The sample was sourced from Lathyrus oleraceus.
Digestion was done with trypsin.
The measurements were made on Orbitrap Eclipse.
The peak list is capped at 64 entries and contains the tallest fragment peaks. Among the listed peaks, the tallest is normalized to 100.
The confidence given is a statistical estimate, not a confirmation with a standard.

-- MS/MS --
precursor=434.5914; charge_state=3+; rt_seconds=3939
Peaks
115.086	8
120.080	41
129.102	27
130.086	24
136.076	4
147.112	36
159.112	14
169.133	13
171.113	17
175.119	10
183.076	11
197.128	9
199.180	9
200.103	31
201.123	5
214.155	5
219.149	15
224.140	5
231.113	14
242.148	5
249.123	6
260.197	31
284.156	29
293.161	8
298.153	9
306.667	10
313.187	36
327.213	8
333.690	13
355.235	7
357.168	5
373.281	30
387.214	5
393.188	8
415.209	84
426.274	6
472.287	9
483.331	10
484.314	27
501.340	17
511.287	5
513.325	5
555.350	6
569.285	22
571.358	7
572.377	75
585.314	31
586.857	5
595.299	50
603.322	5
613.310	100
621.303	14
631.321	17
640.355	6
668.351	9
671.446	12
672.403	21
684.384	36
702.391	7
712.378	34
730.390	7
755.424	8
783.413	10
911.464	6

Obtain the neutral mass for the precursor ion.
Take the m/z, subtract 1.00728, multiply what remains by 3, and you get 1300.752 Da.

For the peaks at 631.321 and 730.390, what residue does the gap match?
The difference is 99.069, which corresponds to valine (V), residue mass 99.068.

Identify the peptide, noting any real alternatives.
EFRPTVAQLLK - near certain, 99%

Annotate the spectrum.
ion	m/z
imm. F	120.080
y1-H2O	129.102
y1-NH3	130.086
y1	147.112
int VA	171.113
int AQ	200.103
int TV	201.123
a2	249.123
y2	260.197
int AQL	313.187
int QLL	355.235
y3	373.281
b3-H2O	415.209
y8-H2O^2	426.274
y4-H2O	483.331
y4-NH3	484.314
y4	501.340
y9^2	513.325
y5-NH3	555.350
y5	572.377
y10^2	586.857
a5	603.322
b5-H2O	613.310
b5	631.321
y6	671.446
a6	702.391
b6-H2O	712.378
b6	730.390
b7-H2O	783.413